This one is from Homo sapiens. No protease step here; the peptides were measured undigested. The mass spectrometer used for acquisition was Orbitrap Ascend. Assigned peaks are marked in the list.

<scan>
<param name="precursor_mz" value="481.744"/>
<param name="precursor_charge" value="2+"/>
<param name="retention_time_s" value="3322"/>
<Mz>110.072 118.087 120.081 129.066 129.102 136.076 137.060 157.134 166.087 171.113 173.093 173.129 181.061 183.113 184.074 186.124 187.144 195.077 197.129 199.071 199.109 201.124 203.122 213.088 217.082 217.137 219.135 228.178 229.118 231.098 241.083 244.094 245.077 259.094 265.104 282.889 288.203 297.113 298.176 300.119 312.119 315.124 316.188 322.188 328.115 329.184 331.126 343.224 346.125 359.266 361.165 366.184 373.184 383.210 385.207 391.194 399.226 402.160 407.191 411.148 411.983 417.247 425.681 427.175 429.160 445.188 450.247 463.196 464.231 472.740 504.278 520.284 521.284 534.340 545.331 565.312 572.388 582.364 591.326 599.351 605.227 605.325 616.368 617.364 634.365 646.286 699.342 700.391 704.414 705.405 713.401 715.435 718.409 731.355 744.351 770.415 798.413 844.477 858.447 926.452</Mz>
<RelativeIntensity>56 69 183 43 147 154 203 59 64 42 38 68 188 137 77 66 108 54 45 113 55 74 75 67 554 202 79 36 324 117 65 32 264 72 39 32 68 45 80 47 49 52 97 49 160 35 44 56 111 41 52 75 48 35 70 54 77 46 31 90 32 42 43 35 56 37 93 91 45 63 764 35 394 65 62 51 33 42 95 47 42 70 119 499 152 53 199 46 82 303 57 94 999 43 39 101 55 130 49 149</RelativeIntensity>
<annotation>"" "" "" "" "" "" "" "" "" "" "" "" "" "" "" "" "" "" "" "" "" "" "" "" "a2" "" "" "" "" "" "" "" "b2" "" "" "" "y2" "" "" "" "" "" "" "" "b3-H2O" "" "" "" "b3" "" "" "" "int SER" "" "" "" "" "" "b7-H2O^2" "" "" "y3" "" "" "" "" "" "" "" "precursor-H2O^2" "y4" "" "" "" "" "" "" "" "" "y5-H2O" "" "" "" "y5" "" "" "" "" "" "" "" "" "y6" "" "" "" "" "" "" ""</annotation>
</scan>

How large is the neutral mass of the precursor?
961.473 Da, found by subtracting 1.00728 from the m/z and multiplying the difference by 2.

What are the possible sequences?
DETLSERL - 0.99